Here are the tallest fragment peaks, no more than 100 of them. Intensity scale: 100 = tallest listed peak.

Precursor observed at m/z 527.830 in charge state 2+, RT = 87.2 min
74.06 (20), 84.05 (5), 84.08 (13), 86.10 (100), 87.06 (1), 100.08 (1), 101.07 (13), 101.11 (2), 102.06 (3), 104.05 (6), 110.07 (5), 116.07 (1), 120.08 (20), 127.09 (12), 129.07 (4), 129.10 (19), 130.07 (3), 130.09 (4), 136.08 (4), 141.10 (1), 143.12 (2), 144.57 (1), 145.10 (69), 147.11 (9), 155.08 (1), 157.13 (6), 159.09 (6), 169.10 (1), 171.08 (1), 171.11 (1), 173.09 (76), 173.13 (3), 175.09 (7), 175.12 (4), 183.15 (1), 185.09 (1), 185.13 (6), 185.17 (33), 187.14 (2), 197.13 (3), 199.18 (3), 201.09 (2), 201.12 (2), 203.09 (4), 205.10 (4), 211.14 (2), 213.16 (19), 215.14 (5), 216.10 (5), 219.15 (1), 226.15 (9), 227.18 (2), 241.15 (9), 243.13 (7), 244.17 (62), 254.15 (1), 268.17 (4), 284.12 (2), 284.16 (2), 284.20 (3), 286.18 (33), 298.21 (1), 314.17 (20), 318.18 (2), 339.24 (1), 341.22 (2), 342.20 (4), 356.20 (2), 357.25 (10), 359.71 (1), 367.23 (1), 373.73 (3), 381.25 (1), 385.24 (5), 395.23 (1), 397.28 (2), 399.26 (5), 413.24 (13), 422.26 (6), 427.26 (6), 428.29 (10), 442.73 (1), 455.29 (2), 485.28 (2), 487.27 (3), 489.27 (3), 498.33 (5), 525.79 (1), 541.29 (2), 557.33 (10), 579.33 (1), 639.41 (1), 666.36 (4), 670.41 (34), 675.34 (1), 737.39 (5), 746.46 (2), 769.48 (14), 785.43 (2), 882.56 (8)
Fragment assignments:
y1	147.11
y2	244.17
y3	357.25
y4	428.29
y5	557.33
y6	670.41
y7	769.48
y8	882.56
b2	173.09
b3	286.18
b4	385.24
b5	498.33
y1-H2O	129.10
y1-NH3	130.09
y2-H2O	226.15
y3-H2O	339.24
b2-H2O	155.08
b3-H2O	268.17
b4-H2O	367.23
a1	74.06
a2	145.10
internal-AL-CO	157.13
internal-LP-CO	183.15
internal-AL	185.13
internal-LV-CO	185.17
internal-EA	201.09
internal-LP	211.14
internal-LV	213.16
internal-LE-CO	215.14
internal-LE	243.13
internal-ALV	284.20
internal-LEA	314.17
internal-VLE	342.20
internal-ALVL	397.28
internal-VLEA	413.24
internal-LEAL	427.26
internal-LVLE	455.29
imm. E-H2O	84.05
imm. K-NH3	84.08
imm. L/I	86.10
imm. K	101.11
imm. E	102.06
Top hit: TALVLEALPK
Assignment confidence: 99%
Intensity explained: 78%; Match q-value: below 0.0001; Source protein: Flotillin (LOC127363465, A0A8P4KI06); Protein's organism: Dicentrarchus labrax; Stretches of unproven order: T1-A2

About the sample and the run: Species of origin: Dicentrarchus labrax. Recorded for this sample: material: liver; time: 85 days of feeding. The proteins had been digested by trypsin. These spectra were measured on Q Exactive.